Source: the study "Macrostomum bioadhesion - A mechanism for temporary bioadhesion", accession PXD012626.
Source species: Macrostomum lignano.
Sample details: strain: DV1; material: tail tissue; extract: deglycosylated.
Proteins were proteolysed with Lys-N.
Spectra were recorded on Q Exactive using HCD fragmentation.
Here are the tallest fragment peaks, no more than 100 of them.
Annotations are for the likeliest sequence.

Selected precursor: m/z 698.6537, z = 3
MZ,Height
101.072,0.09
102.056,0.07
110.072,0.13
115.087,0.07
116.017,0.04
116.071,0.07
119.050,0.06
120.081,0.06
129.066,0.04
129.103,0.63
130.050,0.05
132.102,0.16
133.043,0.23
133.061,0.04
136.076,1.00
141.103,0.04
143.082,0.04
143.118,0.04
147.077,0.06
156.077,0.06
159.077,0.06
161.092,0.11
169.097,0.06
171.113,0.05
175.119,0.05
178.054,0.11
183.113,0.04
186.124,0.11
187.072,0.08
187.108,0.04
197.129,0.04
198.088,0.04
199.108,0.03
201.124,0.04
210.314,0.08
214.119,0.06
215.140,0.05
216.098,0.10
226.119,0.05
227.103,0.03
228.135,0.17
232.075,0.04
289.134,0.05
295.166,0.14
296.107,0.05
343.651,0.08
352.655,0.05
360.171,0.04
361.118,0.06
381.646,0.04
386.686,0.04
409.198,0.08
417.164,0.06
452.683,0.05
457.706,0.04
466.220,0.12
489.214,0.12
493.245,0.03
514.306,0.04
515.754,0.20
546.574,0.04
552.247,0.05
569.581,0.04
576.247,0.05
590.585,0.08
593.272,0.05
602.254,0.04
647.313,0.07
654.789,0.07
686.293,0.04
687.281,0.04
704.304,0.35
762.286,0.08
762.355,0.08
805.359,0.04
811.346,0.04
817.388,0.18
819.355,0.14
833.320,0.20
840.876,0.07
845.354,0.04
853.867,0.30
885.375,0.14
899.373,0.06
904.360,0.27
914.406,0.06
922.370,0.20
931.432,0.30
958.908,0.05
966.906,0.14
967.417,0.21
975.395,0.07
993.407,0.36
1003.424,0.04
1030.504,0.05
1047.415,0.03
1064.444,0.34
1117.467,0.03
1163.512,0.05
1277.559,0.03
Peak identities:
m/z 101.07: Q immonium
m/z 102.06: E immonium
m/z 133.04: C(cam) immonium
m/z 143.08: y2-H2O
m/z 161.09: y2
m/z 289.13: b2
m/z 343.65: b6-H2O++
m/z 352.66: b6++
m/z 360.17: b3
m/z 361.12: internal C[Carbamidomethyl]AE
m/z 409.20: b7++
m/z 452.68: y8-H2O++
m/z 457.71: b8-NH3++
m/z 466.22: b8++
m/z 489.21: b4
m/z 515.75: b9++
m/z 576.25: b5
m/z 647.31: y6
m/z 686.29: b6-H2O
m/z 687.28: b6-NH3
m/z 704.30: b6
m/z 817.39: b7
m/z 904.36: y8-H2O
m/z 914.41: b8-NH3
m/z 922.37: y8
m/z 931.43: b8
m/z 958.91: b17-NH3++
m/z 975.40: y9-H2O
m/z 993.41: y9
m/z 1030.50: b9
m/z 1047.42: y10-NH3
m/z 1064.44: y10
m/z 1163.51: y11
m/z 1277.56: y12
Candidate: KC[Carbamidomethyl]AESQLNVAAC[Carbamidomethyl]DRTNDAA
Reliability: firm
Not ruled out: none
Mods: carbamidomethylation on C2 and carbamidomethylation on C12; Chemical formula: C81H136N28O33S2; Calculated mass: 2092.9266 Da; Stretches of unproven order: K1-C2, C12-D13, R14-D17